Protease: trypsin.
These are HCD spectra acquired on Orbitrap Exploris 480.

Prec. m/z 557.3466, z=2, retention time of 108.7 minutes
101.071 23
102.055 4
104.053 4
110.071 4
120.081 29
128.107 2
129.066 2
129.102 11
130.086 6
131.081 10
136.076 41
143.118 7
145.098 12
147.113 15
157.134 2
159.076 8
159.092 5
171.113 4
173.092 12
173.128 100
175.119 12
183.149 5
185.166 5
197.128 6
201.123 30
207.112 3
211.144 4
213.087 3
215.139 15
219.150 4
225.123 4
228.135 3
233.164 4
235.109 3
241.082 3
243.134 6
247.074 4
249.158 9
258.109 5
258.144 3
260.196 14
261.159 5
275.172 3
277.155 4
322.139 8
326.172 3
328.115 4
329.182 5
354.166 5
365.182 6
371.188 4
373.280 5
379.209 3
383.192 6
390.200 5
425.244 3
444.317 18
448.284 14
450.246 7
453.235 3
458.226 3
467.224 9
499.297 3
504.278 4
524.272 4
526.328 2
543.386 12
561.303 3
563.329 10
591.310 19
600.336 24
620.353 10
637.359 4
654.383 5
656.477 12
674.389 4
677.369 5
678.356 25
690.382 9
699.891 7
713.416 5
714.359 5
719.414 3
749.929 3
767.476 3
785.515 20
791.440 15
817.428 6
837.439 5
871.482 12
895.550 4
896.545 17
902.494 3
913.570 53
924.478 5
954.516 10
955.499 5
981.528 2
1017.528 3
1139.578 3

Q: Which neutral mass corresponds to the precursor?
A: Evaluating 2 × (m/z − 1.00728) gives 1112.679 Da.

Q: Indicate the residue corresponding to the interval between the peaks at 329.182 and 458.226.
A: With a residue mass of 129.043, glutamate (E) matches the gap of 129.044.

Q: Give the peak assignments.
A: 147.113: y1, 260.196: y2, 373.280: y3, 444.317: y4, 543.386: y5, 785.515: y7, 913.570: y8, 201.123: b2, 329.182: b3, 458.226: b4, 129.102: y1-H2O, 130.086: y1-NH3, 896.545: y8-NH3, 448.284: y8-H2O++, 173.128: a2, 101.071: immonium Q, 102.055: immonium E

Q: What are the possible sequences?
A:
  TVQELVALLK 99%
Probable second peptide in the scan: HTDIPLASFVSSIER, 3+, precursor 557.96. Ions: 175.119: y1, 467.224: b4, 504.278: y4, 591.310: y5, 690.382: y6, 924.478: y8